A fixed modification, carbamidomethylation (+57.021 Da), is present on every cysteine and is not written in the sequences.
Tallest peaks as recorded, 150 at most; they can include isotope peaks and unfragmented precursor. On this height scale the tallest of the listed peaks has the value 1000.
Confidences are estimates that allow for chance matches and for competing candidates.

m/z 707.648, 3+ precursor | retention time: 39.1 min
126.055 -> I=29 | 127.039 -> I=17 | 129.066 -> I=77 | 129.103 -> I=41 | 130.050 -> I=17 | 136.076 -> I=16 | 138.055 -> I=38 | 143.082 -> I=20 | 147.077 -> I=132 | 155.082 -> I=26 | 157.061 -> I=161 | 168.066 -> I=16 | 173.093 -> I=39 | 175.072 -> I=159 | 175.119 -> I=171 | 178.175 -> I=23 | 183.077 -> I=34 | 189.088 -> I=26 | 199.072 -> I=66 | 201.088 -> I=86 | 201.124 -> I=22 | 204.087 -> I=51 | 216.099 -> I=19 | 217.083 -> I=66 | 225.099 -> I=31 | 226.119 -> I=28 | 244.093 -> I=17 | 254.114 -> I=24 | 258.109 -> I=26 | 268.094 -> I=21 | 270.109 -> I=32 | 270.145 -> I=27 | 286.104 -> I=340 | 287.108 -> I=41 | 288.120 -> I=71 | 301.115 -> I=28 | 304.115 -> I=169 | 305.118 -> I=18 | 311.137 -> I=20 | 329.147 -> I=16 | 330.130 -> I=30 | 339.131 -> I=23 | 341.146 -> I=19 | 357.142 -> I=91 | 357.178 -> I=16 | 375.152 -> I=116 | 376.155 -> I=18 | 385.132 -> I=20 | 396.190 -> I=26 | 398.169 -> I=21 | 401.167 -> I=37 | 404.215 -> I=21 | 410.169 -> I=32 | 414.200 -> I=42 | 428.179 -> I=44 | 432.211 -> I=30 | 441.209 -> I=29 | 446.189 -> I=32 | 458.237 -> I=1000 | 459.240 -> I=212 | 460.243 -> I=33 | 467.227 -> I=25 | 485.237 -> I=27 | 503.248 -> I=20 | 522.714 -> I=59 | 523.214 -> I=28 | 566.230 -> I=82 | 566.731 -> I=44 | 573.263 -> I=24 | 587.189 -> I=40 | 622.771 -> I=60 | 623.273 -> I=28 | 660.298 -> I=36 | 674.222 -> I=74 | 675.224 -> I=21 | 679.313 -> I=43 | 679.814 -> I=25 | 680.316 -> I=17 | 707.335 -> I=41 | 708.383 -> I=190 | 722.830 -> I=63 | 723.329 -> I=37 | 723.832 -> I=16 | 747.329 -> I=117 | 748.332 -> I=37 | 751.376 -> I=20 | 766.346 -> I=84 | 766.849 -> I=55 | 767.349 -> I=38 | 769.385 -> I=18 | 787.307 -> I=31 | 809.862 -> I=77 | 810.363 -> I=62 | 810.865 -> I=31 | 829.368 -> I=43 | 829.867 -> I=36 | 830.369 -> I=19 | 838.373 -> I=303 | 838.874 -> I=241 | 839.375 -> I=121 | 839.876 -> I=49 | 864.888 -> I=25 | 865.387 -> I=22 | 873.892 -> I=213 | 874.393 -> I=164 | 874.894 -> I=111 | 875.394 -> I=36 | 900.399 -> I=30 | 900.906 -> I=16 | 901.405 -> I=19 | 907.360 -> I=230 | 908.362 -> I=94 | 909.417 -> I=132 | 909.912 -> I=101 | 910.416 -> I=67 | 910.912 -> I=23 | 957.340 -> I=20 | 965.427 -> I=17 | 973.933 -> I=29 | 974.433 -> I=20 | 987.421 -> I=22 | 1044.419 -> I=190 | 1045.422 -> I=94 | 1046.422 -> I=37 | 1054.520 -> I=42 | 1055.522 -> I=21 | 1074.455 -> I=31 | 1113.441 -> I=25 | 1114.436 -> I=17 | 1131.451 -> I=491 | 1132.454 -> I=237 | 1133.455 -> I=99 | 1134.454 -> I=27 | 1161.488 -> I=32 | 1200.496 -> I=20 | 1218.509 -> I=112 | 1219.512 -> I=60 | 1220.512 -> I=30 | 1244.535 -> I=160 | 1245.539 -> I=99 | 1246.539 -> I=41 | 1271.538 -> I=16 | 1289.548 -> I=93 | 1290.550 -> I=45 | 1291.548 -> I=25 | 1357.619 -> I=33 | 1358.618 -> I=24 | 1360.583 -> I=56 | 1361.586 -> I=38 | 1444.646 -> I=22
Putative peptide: SSEAAGSSSLISHCSSDPADR - firm
PTMs: only the fixed ones; Molecular formula: C82H133N27O37S; Calculated monoisotopic mass: 2119.9076 Da; Backbone bonds with an ion: 17 of 20; From protein: TBC1 domain family member 24 (Tbc1d24, Q3UUG6); Position in protein: 460-480; Precursor neutral mass: 2119.922 Da
Assignments: 129.066 int(AG) | 143.082 int(AA) | 147.077 a2 | 157.061 b2-H2O | 173.093 int(EA-CO) | 175.072 b2 | 175.119 y1 | 183.077 int(EA-H2O) | 189.088 int(SE-CO) | 199.072 int(SE-H2O) | 201.088 int(EA) | 201.124 int(SL) | 216.099 int(AGS) | 217.083 int(SE) | 225.099 int(SH) | 270.109 int(SEA-H2O) | 286.104 b3-H2O | 287.108 b3-H2O isotope | 288.120 int(SEA) | 304.115 b3 | 305.118 b3 isotope | 329.147 int(EAAG) | 357.142 b4-H2O | 375.152 b4 | 376.155 b4 isotope | 385.132 int(SHC) | 428.179 b5-H2O | 441.209 y4-NH3 | 446.189 b5 | 458.237 y4 | 459.240 y4 isotope | 460.243 y4 2nd isotope | 522.714 y9++ | 523.214 y9++ isotope | 566.230 y10++ | 566.731 y10++ isotope | 573.263 y5 | 622.771 y11++ | 623.273 y11++ isotope | 660.298 y6 | 679.313 y12++ | 679.814 y12++ isotope | 680.316 y12++ 2nd isotope | 722.830 y13++ | 723.329 y13++ isotope | 723.832 y13++ 2nd isotope | 747.329 y7 | 748.332 y7 isotope | 766.346 y14++ | 766.849 y14++ isotope | 767.349 y14++ 2nd isotope | 809.862 y15++ | 810.363 y15++ isotope | 810.865 y15++ 2nd isotope | 829.368 y16-H2O++ | 829.867 y16-H2O++ isotope | 830.369 y16-H2O++ 2nd isotope | 838.373 y16++ | 838.874 y16++ isotope | 839.375 y16++ 2nd isotope | 839.876 y16++ 3rd isotope | 864.888 y17-H2O++ | 865.387 y17-H2O++ isotope | 873.892 y17++ | 874.393 y17++ isotope | 874.894 y17++ 2nd isotope | 875.394 y17++ 3rd isotope | 900.399 y18-H2O++ | 900.906 y18-H2O++ isotope | 901.405 y18-H2O++ 2nd isotope | 907.360 y8 | 908.362 y8 isotope | 909.417 y18++ | 909.912 y18++ isotope | 910.416 y18++ 2nd isotope | 910.912 y18++ 3rd isotope | 973.933 y19++ | 974.433 y19++ isotope | 1044.419 y9 | 1045.422 y9 isotope | 1046.422 y9 2nd isotope | 1113.441 y10-H2O | 1114.436 y10-H2O isotope | 1131.451 y10 | 1132.454 y10 isotope | 1133.455 y10 2nd isotope | 1134.454 y10 3rd isotope | 1244.535 y11 | 1245.539 y11 isotope | 1246.539 y11 2nd isotope | 1357.619 y12 | 1358.618 y12 isotope | 1444.646 y13

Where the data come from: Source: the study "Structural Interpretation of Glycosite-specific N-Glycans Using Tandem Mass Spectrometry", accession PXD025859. The sample: organism: Mus musculus; material: brain; treatment: untreated; extract: MAX glycopeptide enrichment. Peptides were produced with trypsin as the protease. Fragment spectra were generated by HCD and measured on Orbitrap Fusion Lumos.